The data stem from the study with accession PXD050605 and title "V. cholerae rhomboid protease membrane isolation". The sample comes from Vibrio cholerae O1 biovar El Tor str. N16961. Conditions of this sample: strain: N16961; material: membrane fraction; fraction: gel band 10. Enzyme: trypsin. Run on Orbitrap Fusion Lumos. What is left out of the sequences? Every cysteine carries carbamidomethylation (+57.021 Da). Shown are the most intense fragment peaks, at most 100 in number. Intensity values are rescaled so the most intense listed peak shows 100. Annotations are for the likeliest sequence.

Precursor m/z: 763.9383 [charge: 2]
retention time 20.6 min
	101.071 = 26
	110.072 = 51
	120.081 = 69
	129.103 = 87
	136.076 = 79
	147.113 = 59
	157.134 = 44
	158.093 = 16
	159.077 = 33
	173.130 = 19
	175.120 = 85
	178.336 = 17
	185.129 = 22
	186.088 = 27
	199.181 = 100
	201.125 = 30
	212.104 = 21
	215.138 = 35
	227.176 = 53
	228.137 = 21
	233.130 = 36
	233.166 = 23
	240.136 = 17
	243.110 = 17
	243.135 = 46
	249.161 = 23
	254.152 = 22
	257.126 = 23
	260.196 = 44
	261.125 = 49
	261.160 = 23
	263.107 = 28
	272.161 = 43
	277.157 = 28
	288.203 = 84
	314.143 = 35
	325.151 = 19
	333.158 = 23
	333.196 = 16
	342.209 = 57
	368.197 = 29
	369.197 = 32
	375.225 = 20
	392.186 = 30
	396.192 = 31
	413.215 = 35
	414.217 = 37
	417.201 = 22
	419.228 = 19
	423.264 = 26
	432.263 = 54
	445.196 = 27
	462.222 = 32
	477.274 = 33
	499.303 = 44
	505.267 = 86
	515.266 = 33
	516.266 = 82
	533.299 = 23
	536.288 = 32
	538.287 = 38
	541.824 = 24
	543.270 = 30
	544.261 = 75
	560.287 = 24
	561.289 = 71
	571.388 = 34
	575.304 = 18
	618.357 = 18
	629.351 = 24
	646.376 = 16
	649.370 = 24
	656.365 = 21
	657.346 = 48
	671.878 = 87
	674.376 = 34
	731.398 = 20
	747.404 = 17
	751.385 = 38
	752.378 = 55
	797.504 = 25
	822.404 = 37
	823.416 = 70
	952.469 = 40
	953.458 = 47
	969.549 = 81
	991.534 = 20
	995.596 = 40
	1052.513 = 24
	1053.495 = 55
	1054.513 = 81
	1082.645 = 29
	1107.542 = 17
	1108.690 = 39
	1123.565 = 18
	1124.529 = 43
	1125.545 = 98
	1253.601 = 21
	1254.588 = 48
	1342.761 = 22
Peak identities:
| m/z | ion |
|---|---|
| 175.120 | y(1) +R |
| 499.303 | y(4) +PVQ |
| 797.504 | y(7) +GLK |
| 969.549 | y(9) +GD |
| 1082.645 | y(10) +I |
| 541.824 | y(10)++ |
| 1342.761 | y(12) +PY |
| 671.878 | y(12)++ |
| 185.129 | b(2) +AL |
| 158.093 | y(1)-NH3 |
| 533.299 | y(10)-NH3++ |
| 157.134 | a(2) |
| 101.071 | Imm-Q |
| 136.076 | Imm-Y |
Match: ALPYIGDGLKPVQR
Probability correct: 0.90
Elemental formula: C70H115N19O19
Monoisotopic mass: 1525.8617 Da
Precursor error: +0.3 ppm
Matched intensity: 16%
Precursor neutral mass: 1525.862 Da
Residues whose order the peaks leave open: A1-L2, P3-Y4, G6-D7, G8-K10, P11-Q13